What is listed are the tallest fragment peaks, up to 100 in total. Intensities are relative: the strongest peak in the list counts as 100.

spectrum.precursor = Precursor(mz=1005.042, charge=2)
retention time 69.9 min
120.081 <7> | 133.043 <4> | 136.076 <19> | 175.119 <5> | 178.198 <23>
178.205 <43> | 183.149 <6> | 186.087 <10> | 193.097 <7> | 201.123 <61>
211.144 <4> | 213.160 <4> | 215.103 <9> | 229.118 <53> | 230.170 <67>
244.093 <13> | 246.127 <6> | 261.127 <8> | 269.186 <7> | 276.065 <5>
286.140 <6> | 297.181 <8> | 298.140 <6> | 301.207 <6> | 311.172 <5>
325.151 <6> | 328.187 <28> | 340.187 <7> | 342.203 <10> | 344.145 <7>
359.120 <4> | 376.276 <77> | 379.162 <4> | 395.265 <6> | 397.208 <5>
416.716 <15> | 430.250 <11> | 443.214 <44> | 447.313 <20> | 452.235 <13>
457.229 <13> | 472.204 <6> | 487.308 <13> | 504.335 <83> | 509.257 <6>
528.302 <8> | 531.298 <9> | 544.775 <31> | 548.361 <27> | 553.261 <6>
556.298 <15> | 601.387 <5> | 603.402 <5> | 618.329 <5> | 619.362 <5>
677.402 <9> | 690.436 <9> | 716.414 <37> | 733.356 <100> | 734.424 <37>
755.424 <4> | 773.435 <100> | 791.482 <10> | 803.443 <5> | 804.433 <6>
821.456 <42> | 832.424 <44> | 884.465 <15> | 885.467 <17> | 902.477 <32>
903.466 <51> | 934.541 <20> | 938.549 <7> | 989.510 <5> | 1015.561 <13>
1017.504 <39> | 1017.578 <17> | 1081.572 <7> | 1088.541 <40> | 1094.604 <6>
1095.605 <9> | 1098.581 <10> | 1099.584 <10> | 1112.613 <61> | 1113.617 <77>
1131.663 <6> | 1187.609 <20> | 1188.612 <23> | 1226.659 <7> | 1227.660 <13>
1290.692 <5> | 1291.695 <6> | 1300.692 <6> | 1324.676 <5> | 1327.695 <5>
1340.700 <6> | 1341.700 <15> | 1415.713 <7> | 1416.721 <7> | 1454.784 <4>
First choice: DIVDLLNNPLEGPDQK[TMT6plex]
Confidence in the match: very high
Mods: a TMT 6/10/11-plex tag on K16
Formula: C85[13C]4H146N21[15N]O30
Explained intensity: 46%
Backbone bonds with an ion: 14 of 15
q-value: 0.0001
Assigned peaks:
- a2+, 201.12
- b2+, 229.12
- cleaved tag, 230.17
- b3+, 328.19
- internal PLE, 340.19
- internal DLL, 342.20
- y1+, 376.28
- internal PLEG, 397.21
- b4+, 443.21
- y2-NH3+, 487.31
- y2+, 504.34
- a5+, 528.30
- b5+, 556.30
- y3+, 619.36
- y4+, 716.41
- y5-H2O+, 755.42
- y5+, 773.44
- y6-H2O+, 884.47
- y6-H2O+ M+1, 885.47
- y6+, 902.48
- y7+, 1015.56
- y8-H2O+, 1094.60
- y8+, 1112.61
- y8+ M+1, 1113.62
- y9+, 1226.66
- y10+, 1340.70

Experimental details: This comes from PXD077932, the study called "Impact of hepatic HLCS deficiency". The sample comes from Mus musculus. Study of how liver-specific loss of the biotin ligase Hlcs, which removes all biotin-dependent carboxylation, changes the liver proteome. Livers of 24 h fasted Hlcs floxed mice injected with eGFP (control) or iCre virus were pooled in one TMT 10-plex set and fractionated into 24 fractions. Sample conditions: run type: fraction series; material: liver; genotype: Hlcs floxed; time: 24 h fasted; tmt mix: eGFP-injected control and iCre-injected Hlcs liver knockout; fraction: 16. Digestion of the proteins employed trypsin. Acquisition: HCD on Orbitrap Fusion Lumos.